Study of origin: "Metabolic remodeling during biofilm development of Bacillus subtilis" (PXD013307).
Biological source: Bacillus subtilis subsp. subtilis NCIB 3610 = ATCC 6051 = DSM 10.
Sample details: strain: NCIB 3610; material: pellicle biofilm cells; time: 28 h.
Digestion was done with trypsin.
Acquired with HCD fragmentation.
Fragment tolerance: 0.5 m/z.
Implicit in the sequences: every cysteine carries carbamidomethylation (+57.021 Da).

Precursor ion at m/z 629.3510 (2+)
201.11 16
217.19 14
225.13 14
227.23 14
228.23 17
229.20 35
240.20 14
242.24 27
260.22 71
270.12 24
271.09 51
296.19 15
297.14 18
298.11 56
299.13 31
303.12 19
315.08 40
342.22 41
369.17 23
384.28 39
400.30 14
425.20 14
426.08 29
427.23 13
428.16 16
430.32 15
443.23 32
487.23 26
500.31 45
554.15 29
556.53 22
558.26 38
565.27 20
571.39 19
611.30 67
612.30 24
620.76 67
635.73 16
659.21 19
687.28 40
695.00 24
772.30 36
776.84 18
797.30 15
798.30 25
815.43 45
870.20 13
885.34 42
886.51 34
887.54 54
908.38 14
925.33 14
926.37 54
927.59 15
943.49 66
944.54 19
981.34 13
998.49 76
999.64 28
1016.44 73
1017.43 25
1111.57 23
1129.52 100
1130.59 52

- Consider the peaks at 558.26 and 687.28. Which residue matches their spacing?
  The spacing comes out at 129.02. That corresponds to glutamate (E), residue mass 129.04.

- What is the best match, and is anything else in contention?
  KWQQEAGGLIK (99%)

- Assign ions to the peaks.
  y2-H2O+ 242.24, y2+ 260.22, b2-H2O+ 297.14, b2-NH3+ 298.11, b2+ 315.08, b3-H2O+ 425.20, b3-NH3+ 426.08, y4+ 430.32, b3+ 443.23, y5+ 487.23, b4-NH3+ 554.15, y6+ 558.26, y10++ 565.27, b4+ 571.39, y7+ 687.28, y8+ 815.43, b8+ 885.34, y9+ 943.49, y9+ isotope 944.54, b9-NH3+ 981.34, b9+ 998.49, b9+ isotope 999.64, b10+ 1111.57, y10+ 1129.52, y10+ isotope 1130.59

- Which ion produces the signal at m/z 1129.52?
  At m/z 1129.52 the ion is y10+, which denotes the last 10 residues (WQQEAGGLIK), charge 1+.